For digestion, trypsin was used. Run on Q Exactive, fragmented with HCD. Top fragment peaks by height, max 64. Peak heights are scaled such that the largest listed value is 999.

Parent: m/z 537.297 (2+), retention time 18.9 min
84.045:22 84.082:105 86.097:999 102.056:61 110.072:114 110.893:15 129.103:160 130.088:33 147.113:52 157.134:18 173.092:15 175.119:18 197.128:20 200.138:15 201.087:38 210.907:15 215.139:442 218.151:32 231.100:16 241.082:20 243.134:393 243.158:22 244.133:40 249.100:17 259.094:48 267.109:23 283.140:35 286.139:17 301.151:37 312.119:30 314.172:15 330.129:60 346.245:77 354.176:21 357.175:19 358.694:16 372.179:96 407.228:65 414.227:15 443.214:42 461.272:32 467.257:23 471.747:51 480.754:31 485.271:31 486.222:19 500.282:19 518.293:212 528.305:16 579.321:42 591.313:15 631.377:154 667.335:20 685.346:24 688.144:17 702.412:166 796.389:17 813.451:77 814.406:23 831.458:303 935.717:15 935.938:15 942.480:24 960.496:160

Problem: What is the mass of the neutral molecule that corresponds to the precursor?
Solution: The m/z less the proton mass (1.00728), all multiplied by 2, is 1072.579 Da.

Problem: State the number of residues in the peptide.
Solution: It has 10 residues.

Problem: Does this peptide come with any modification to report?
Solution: No, there is none to report.

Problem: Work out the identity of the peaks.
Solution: 147.113 is y1 | 218.151 is y2 | 346.245 is y3 | 461.272 is y4 | 518.293 is y5 | 631.377 is y6 | 702.412 is y7 | 831.458 is y8 | 960.496 is y9 | 480.754 is y9²⁺ | 243.134 is b2 | 372.179 is b3 | 443.214 is b4 | 129.103 is y1-H2O | 130.088 is y1-NH3 | 200.138 is y2-H2O | 500.282 is y5-H2O | 813.451 is y8-H2O | 407.228 is y8-H2O²⁺ | 471.747 is y9-H2O²⁺ | 215.139 is a2 | 173.092 is EA-CO internal | 201.087 is EA internal | 231.100 is EE-CO internal | 241.082 is EE-H2O internal | 259.094 is EE internal | 286.139 is LGD internal | 301.151 is GDK internal | 312.119 is EEA-H2O internal | 314.172 is EAL internal | 330.129 is EEA internal | 357.175 is ALGD internal | 84.045 is imm E-H2O | 84.082 is imm K-NH3 | 86.097 is imm L/I | 102.056 is imm E

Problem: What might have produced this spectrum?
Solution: IEEALGDKAK
Estimated confidence: 99%